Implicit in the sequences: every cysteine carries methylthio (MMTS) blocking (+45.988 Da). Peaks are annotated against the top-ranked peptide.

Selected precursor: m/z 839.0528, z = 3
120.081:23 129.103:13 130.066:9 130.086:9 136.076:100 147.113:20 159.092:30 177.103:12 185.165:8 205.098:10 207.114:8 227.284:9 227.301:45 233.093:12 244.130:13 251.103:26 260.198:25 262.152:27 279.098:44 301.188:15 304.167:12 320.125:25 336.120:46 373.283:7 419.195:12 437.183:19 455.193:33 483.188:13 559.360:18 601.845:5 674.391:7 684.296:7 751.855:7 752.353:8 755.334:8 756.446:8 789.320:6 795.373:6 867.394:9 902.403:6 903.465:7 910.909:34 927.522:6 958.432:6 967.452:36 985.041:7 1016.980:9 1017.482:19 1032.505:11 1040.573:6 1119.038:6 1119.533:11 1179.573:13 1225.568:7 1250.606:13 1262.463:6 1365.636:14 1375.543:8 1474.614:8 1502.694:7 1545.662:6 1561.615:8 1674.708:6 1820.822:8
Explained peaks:
* 147.113 = y1 +K
* 260.198 = y2 +L
* 373.283 = y3 +I
* 559.360 = y4 +W
* 674.391 = y5 +D
* 903.465 = y7 +ND
* 1032.505 = y8 +E
* 1179.573 = y9 +F
* 1250.606 = y10 +A
* 1365.636 = y11 +D
* 1502.694 = y12 +H
* 751.855 = y12 2+
* 795.373 = y13 2+ +S
* 867.394 = y15 2+ +GS
* 1820.822 = y16 +S
* 910.909 = y16 2+
* 967.452 = y17 2+ +I
* 1016.980 = y18 2+ +V
* 1119.038 = y20 2+ +GF
* 279.098 = b2 +YD
* 336.120 = b3 +G
* 483.188 = b4 +F
* 129.103 = y1-H2O
* 130.086 = y1-NH3
* 902.403 = y16-NH3 2+
* 251.103 = a2
* 455.193 = a4
* 177.103 = internal GF-CO
* 205.098 = internal GF
* 304.167 = internal GFV
* 320.125 = internal DGF
* 419.195 = internal DGFV
* 120.081 = F immonium
* 136.076 = Y immonium
* 159.092 = W immonium
* 752.353 = y12 2+ isotope
* 1017.482 = y18 2+ isotope
* 1119.533 = y20 2+ isotope
Rank 1: YDGFVISGSSHDAFENDDWILK (confident, 99%)
PTMs: none
Molecular formula: C114H159N27O38
Monoisotopic mass: 2514.1339 Da
Matched intensity: 72%
Bonds covered: 18 of 21
Source protein: Gamma-glutamyl peptidase 1 (GGP1, Q9M0A7)
Protein positions: 60-81
Taxon: Arabidopsis thaliana

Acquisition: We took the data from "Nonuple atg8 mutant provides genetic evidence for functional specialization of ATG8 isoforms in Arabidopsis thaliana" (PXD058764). The sample material stems from Arabidopsis thaliana. Recorded for this sample: strain: Col-0; material: seedlings, 7-day-old; extract: streptavidin pull-down of biotinylated proteins, on-bead trypsin digest. Proteolysis: trypsin. Fragmentation was carried out by HCD, with Orbitrap Exploris 480 as the instrument.